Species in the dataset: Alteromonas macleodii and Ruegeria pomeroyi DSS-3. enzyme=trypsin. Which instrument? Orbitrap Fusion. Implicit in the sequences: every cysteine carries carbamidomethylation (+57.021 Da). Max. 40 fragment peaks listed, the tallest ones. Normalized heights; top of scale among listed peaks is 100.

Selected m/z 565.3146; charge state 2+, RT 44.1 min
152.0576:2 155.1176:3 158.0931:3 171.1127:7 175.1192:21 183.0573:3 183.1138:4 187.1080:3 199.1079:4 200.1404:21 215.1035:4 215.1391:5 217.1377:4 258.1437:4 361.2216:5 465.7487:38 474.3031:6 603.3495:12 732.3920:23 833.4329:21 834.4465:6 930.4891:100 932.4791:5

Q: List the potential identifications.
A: AKPTEEISVR, probability 0.99

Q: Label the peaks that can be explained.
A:
158.0931,y1-17
171.1127,int PT-28
175.1192,y1
183.1138,b2-17
187.1080,int SV
199.1079,int PT
200.1404,b2
361.2216,y3
465.7487,y8^2+
474.3031,y4
603.3495,y5
732.3920,y6
833.4329,y7
930.4891,y8